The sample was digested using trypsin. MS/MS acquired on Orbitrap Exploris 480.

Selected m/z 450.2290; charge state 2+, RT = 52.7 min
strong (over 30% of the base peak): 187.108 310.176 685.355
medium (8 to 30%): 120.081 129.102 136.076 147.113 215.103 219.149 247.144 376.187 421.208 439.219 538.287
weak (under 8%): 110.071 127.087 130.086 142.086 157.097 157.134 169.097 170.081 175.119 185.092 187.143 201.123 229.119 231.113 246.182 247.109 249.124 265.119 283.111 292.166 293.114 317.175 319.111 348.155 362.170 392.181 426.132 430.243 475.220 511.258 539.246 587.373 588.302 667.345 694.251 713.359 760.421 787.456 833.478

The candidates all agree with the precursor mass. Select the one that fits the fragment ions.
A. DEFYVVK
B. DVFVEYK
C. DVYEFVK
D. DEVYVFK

B.

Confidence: highly likely, 95%
Peaks accounted for: 120.081 -> F immonium | 129.102 -> y1-H2O+ | 130.086 -> y1-NH3+ | 136.076 -> Y immonium | 147.113 -> y1+ | 187.108 -> a2+ | 201.123 -> int(VE-CO) | 215.103 -> b2+ | 219.149 -> int(VF-CO) | 229.119 -> int(VE) | 247.144 -> int(VF) | 265.119 -> int(EY-CO) | 292.166 -> y2-H2O+ | 293.114 -> int(EY) | 310.176 -> y2+ | 362.170 -> b3+ | 376.187 -> int(FVE) | 392.181 -> int(VEY) | 421.208 -> y3-H2O+ | 439.219 -> y3+ | 538.287 -> y4+ | 539.246 -> int(FVEY) | 667.345 -> y5-H2O+ | 685.355 -> y5+